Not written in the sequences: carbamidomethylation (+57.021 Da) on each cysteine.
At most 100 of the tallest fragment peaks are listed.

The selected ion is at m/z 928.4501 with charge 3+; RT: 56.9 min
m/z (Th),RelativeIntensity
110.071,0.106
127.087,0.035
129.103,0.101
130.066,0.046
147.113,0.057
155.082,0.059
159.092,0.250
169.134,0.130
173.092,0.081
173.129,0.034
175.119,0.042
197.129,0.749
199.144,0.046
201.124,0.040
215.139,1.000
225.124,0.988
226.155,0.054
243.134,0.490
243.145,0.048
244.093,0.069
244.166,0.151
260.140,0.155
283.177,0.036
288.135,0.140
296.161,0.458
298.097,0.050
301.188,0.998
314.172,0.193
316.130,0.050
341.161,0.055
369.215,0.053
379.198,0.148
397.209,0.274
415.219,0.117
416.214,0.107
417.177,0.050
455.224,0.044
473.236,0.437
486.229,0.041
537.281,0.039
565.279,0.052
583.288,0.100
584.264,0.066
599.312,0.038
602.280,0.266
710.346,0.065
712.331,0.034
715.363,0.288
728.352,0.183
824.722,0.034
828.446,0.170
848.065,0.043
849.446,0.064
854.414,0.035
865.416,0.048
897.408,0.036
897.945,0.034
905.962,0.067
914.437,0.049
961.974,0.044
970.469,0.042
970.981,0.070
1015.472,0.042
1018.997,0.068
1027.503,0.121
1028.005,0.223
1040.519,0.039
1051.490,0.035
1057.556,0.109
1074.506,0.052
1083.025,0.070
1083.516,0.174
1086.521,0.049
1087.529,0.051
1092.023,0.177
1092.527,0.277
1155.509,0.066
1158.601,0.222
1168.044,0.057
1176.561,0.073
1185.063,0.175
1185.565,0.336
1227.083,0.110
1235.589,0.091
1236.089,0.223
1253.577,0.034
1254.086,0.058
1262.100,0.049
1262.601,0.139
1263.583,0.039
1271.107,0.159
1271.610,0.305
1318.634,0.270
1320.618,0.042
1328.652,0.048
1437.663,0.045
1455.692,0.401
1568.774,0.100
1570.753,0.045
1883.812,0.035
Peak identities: 147.113: y1, 244.166: y2, 301.188: y3, 416.214: y4, 473.236: y5, 602.280: y6, 715.363: y7, 828.446: y8, 1057.556: y10, 1158.601: y11, 1318.634: y12, 1455.692: y13, 728.352: y13(2+), 1568.774: y14, 905.962: y16(2+), 1027.503: y18(2+), 1092.023: y19(2+), 1185.063: y20(2+), 1235.589: y21(2+), 1271.107: y22(2+), 243.134: b2, 314.172: b3, 415.219: b4, 1328.652: b11, 129.103: y1-18, 226.155: y2-18, 283.177: y3-18, 455.224: y5-18, 584.264: y6-18, 1040.519: y10-17, 961.974: y17-17(2+), 1018.997: y18-17(2+), 1083.516: y19-17(2+), 1176.561: y20-17(2+), 1227.083: y21-17(2+), 1262.601: y22-17(2+), 225.124: b2-18, 296.161: b3-18, 397.209: b4-18, 583.288: b5-18, 712.331: b6-18, 1083.025: b18-17(2+), 215.139: a2, 127.087: int(GP-28), 155.082: int(GP), 173.092: int(AT), 243.145: int(NK), 244.093: int(EN), 260.140: int(TW-28), 288.135: int(TW), 298.097: int(HC), 316.130: int(WE), 417.177: int(TWE), 486.229: int(NENK), 110.071: immonium H, 159.092: immonium W, 1028.005: y18(2+) iso1, 1092.527: y19(2+) iso1, 1185.565: y20(2+) iso1, 1236.089: y21(2+) iso1, 1271.610: y22(2+) iso1
Interpretation: (+42.01)-SLATWENENKIHCTQTLLEGDGPK
Confidence in the match: 0.99
Calculated mass: 2782.3232 Da
Share of listed intensity explained: 81%
Cleavages seen: 19 of 23
Species: Homo sapiens
Measured neutral mass: 2782.328 Da

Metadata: Organism(s): Homo sapiens. Sample conditions: clinical group: histologically normal; time: adult; material: retina; extract: SDS-PAGE gel protein fractionation; method: gel fractionation, LTQ Orbitrap Elite; fraction: 22. Peptides were generated by digestion with trypsin. Which fragmentation method? HCD.